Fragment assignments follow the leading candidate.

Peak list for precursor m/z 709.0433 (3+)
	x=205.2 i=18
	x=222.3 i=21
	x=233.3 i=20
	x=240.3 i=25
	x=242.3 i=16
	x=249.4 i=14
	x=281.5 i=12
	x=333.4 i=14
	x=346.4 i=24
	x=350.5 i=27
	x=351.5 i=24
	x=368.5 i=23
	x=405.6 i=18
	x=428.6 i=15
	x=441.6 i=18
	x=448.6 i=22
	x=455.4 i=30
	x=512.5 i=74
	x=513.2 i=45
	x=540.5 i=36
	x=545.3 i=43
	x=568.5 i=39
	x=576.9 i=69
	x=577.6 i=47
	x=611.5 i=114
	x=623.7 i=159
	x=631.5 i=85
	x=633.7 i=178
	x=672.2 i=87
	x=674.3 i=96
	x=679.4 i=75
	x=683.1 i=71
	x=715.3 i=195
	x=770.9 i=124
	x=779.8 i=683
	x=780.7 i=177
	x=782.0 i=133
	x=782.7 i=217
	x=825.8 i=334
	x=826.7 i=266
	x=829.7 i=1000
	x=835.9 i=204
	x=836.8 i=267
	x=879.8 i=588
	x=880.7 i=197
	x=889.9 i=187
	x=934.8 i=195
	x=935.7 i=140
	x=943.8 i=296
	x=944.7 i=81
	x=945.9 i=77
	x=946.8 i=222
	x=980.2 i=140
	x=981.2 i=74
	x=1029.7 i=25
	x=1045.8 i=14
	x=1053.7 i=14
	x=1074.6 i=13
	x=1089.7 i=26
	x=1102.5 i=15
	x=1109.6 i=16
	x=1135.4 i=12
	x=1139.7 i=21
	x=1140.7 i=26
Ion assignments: 576.9 (y9++); 633.7 (y10++ +L); 715.3 (y11++ +Y); 779.8 (y12++ +E); 835.9 (y13++ +L); 879.8 (y14++ +S); 943.8 (y15++ +Q); 672.2 (y16+++ +K); 240.3 (b2 +[Gln->pyro-Glu]-QK); 455.4 (b4 +QS); 1102.5 (b9); 679.4 (b6-H2O)
Best match: [Gln->pyro-Glu]-QKQSLEYLEQVRQHLSR
Confidence in the match: 0.99
Mods: cyclisation to pyroglutamate on the N-terminus | Elemental formula: C92H149N29O29 | Bonds covered: 9 of 16 | Observed mass: 2124.108 Da | Order not fixed by the main ion series: Q10-R17

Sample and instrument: Sample from Gallus gallus. Digestion enzyme: trypsin. Instrument used: LTQ Orbitrap Velos. Fragment m/z values are accurate only to about 0.5.